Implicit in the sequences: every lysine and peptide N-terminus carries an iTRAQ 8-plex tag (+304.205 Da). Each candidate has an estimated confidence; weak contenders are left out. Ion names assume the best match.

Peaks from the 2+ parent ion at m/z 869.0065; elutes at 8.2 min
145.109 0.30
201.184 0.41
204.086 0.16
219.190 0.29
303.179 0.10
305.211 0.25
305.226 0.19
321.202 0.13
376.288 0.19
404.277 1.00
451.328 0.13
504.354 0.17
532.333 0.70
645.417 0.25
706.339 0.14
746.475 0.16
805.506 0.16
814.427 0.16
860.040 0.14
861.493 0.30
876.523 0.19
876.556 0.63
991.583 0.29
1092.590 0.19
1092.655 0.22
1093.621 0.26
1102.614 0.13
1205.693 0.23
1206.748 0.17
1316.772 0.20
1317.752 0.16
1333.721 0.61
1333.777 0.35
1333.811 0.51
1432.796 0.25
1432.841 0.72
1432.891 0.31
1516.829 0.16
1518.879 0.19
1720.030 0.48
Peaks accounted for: 805.506 y4 | 876.556 y5 | 991.583 y6 | 1205.693 y8 | 1333.777 y9 | 404.277 b1 | 532.333 b2 | 645.417 b3 | 746.475 b4 | 861.493 b5 | 1316.772 y9-NH3 | 376.288 a1 | 504.354 a2 | 305.211 cleaved tag
What it could be:
1. VQITDATKPR (confidence 99%)
Modified residues: only the fixed ones | Error: -24.2 ppm | Matched intensity: 42% | Measured neutral mass: 1735.998 Da

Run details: Sample from Arachis hypogaea. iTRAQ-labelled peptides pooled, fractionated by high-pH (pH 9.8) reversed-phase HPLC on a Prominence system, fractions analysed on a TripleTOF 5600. The protease used was trypsin. Instrument | TripleTOF 5600.